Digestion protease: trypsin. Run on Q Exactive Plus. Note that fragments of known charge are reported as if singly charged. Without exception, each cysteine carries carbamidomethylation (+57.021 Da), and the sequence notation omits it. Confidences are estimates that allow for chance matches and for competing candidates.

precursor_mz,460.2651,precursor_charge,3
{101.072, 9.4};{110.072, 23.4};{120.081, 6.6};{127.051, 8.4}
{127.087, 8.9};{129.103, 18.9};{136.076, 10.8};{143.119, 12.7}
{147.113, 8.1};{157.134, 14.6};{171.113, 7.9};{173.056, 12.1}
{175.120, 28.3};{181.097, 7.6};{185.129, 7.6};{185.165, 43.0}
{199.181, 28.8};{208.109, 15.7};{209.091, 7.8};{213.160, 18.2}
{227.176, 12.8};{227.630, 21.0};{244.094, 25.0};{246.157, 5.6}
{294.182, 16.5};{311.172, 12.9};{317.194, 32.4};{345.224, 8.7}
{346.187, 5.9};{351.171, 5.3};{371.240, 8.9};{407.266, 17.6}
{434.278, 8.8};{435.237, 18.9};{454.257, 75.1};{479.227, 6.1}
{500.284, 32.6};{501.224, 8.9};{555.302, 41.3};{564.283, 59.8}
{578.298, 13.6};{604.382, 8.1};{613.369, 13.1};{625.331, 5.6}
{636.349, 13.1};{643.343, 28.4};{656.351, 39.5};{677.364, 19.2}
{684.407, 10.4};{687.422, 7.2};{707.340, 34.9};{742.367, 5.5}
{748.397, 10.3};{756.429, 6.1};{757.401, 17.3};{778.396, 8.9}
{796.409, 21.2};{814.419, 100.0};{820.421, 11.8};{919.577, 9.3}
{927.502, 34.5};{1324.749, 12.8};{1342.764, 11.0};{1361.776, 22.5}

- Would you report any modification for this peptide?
  No, there is none to report.

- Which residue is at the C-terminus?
  Arginine, symbol R.

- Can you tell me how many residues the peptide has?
  Its length is 13 residues.

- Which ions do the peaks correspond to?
  y8 at 814.419 | y4 at 454.257 | y5 at 555.302 | y6 at 656.351 | y9 at 927.502 | y3 at 317.194 | int LL-CO at 199.181 | y1 at 175.120 | imm. H at 110.072 | y8-H2O at 796.409 | y4++ at 227.630 | y7 at 757.401 | b2-H2O at 208.109 | int LL at 227.176 | int IG-CO at 143.119 | a1 at 101.072 | b4-H2O at 434.278 | b6-H2O at 604.382 | int IG at 171.113 | b2-NH3 at 209.091 | y2 at 246.157

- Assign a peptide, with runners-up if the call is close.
  QPLLIGTTTHAAR (0.99)

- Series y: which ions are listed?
  y1, y2, y3, y4, y5, y6, y7, y8 and y9.

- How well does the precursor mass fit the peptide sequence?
  The theoretical m/z is 460.2649, which gives an error of +0.5 ppm.

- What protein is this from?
  2-dehydropantoate 2-reductase (panE, A0A7H8UNF6), residues 111 to 123.

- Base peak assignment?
  The peak at m/z 814.419 is assigned to y8, which represents the last 8 residues (GTTTHAAR), charge 1+.